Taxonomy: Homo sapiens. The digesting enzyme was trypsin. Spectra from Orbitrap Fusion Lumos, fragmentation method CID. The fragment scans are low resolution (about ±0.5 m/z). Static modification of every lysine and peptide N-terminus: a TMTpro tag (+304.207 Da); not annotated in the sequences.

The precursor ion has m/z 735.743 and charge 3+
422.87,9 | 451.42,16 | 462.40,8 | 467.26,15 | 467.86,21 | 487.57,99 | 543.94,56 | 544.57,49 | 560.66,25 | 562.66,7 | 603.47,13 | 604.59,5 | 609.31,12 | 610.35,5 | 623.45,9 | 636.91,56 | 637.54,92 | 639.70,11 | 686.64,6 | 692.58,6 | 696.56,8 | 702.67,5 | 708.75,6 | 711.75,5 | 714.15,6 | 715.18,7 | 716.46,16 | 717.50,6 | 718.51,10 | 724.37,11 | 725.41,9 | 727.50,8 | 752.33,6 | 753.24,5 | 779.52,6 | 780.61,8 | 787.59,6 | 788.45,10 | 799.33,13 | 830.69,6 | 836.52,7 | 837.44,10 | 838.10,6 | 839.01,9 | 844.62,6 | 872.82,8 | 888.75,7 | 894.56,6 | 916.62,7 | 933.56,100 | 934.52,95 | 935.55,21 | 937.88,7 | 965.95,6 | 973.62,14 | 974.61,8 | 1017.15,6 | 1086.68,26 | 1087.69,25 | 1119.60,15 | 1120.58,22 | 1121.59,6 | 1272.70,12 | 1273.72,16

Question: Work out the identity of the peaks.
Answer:
422.87	b5++
462.40	y3
467.26	y8++
487.57	b6++
543.94	b7++
560.66	y9++
603.47	b3
604.59	b3 iso1
609.31	y4
610.35	y4 iso1
636.91	b8++
714.15	b10++
716.46	b4
717.50	b4 iso1
779.52	y6
799.33	b12++
836.52	y7
844.62	b5
933.56	y8
973.62	b6
974.61	b6 iso1
1086.68	b7
1119.60	y9
1272.70	b8

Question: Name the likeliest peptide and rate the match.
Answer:
1. AVQLQELWPGGLFWTR, 0.99

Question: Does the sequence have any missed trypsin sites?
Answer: No missed sites.

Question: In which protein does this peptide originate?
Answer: Proteasome activator complex subunit 4 (PSME4, Q14997), residues 62 to 77.

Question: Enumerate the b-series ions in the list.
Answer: b3, b4, b5, b6, b7, b8, b10 and b12.

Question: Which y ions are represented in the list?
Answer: y3, y4, y6, y7, y8 and y9.